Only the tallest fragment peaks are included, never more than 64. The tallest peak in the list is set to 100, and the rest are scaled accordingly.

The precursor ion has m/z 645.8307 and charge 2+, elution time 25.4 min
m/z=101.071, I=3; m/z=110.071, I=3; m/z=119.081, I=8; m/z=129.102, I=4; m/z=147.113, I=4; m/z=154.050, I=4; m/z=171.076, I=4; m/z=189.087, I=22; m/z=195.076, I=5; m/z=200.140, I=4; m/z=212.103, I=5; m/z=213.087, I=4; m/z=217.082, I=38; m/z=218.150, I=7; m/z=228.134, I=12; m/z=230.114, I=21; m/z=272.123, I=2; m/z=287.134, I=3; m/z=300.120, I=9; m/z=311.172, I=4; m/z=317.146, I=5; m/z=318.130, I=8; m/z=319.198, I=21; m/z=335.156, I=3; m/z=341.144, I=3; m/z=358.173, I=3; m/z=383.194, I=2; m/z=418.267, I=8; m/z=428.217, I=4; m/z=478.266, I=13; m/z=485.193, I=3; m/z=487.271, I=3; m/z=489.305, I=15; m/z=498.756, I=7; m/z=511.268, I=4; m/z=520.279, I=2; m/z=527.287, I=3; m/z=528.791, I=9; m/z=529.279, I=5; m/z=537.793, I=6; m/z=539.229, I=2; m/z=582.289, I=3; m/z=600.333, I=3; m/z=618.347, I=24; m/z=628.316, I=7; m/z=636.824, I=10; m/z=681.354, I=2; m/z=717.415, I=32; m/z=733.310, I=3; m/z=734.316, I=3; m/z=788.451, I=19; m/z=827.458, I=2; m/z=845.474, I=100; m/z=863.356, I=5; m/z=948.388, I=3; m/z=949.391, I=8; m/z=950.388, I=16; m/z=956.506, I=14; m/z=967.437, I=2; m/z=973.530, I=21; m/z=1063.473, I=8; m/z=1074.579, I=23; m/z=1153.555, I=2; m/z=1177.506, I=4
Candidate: SETQGAVEAVTAK - 99%
Modifications: none | Chemical formula: C53H91N15O22 | Monoisotopic mass: 1289.6463 Da | Bond coverage: 11 of 12 | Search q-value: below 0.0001 | Organism: Toxoplasma gondii
Peak identities: 147.11 y1 | 218.15 y2 | 319.20 y3 | 418.27 y4 | 489.31 y5 | 618.35 y6 | 717.42 y7 | 788.45 y8 | 845.47 y9 | 973.53 y10 | 487.27 y10^2 | 1074.58 y11 | 537.79 y11^2 | 217.08 b2 | 318.13 b3 | 129.10 y1-H2O | 200.14 y2-H2O | 600.33 y6-H2O | 827.46 y9-H2O | 956.51 y10-NH3 | 478.27 y10-H2O^2 | 528.79 y11-H2O^2 | 529.28 y11-NH3^2 | 300.12 b3-H2O | 189.09 a2 | 636.82 precursor-H2O^2 | 212.10 internal TQ-H2O | 228.13 internal GAV | 230.11 internal TQ | 287.13 internal TQG | 358.17 internal TQGA | 101.07 immonium Q

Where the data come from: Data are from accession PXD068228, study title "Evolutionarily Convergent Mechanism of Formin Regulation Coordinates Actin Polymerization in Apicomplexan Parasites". Species of origin: Toxoplasma gondii ME49. The sample: strain: ME49; extract: in-gel tryptic digest. The peptides come from proteins digested with trypsin. Note that the instrument was Orbitrap Eclipse.